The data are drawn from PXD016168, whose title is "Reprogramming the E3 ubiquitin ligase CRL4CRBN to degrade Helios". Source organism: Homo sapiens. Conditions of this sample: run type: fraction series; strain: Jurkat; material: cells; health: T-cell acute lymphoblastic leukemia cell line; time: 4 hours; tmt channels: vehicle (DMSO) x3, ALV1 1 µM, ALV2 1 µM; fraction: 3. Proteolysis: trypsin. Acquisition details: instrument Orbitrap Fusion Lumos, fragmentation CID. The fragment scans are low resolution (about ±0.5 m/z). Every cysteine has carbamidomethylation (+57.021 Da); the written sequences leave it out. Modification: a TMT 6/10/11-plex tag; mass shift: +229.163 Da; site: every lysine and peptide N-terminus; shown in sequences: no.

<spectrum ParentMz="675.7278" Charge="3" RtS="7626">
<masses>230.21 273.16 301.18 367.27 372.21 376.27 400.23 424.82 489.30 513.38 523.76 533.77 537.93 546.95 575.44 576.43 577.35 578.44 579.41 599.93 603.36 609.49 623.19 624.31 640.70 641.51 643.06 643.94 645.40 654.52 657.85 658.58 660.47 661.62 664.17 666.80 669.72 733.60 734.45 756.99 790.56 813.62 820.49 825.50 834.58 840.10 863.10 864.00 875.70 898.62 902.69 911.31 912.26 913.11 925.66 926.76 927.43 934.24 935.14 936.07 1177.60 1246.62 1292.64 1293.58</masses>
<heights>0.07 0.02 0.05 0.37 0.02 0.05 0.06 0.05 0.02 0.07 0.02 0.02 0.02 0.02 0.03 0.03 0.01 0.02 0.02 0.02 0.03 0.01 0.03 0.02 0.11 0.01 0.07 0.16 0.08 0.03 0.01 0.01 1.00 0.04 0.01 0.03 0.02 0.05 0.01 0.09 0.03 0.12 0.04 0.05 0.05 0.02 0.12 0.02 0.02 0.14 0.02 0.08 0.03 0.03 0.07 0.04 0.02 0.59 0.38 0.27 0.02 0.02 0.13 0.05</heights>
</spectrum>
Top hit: AVLFCLS[Formyl]EDKK
Reliability: 90%
Chemical formula: C83[13C]12H156N17[15N]3O25S; Calculated monoisotopic mass: 2024.1585 Da; Precursor mass error: +1.5 ppm; Explained intensity: 47%; Bonds covered: 10 of 10; Protein: Cofilin-1 (CFL1, P23528); Protein's organism: Homo sapiens; Measured neutral mass: 2024.162 Da; Order taken from the database: none
Assigned peaks: 301.18 is b1, 367.27 is y2^2, 376.27 is y1, 400.23 is b2, 424.82 is y3^2, 489.30 is y4^2, 513.38 is b3, 546.95 is y5^2, 603.36 is y6^2, 660.47 is b4, 661.62 is b4 M+1, 733.60 is y2, 734.45 is y2 M+1, 756.99 is y8^2, 813.62 is y9^2, 820.49 is b5, 825.50 is b10^2, 863.10 is y10^2, 1177.60 is b8, 1292.64 is b9, 1293.58 is b9 M+1